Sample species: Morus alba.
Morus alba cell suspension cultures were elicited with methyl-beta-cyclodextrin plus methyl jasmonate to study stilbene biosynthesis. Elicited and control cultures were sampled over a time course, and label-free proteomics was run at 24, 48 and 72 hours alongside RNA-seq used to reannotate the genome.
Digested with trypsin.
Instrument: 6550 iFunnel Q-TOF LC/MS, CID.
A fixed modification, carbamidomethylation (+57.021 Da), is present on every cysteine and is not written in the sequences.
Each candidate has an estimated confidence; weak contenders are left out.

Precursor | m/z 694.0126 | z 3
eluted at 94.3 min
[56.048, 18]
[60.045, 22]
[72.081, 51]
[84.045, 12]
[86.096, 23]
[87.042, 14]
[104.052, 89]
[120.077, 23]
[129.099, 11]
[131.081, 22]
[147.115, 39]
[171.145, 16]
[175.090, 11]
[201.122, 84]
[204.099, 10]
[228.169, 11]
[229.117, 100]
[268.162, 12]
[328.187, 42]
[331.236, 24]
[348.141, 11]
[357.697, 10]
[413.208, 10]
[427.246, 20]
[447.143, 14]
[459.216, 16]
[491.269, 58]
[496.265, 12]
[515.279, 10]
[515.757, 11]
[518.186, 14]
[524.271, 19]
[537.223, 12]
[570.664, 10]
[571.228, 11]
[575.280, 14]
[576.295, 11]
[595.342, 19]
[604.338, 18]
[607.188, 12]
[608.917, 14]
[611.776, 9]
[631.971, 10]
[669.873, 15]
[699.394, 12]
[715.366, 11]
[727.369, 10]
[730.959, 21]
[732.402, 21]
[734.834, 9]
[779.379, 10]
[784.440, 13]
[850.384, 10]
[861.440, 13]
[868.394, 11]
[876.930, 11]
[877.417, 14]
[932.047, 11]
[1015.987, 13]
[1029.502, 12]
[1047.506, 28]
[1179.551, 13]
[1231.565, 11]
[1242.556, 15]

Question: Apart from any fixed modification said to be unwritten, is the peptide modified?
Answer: No modification to report.

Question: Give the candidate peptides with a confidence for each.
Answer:
* DLVVSVMSAMGEEQICALK	secure

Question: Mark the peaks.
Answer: [(229.117, "b2"), (104.052, "immonium M"), (201.122, "a2"), (491.269, "y4"), (72.081, "immonium V"), (328.187, "b3"), (147.115, "y1"), (1047.506, "y9"), (331.236, "y3"), (86.096, "immonium L/I"), (60.045, "immonium S"), (732.402, "y6"), (595.342, "b6-H2O"), (604.338, "y5"), (861.440, "y7"), (84.045, "immonium E-H2O"), (1029.502, "y9-H2O"), (876.930, "y16^2+"), (1231.565, "y11-H2O"), (515.757, "y9-NH3^2+"), (868.394, "y16-NH3^2+")]

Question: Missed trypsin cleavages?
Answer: Missed cleavages: none.

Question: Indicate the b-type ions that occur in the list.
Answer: b2 and b3.

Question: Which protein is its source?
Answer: Eukaryotic translation initiation factor 5A (L484_015229, W9S2P4, Morus notabilis), residues 137 to 155; the same sequence is also encoded elsewhere (other genes: 1).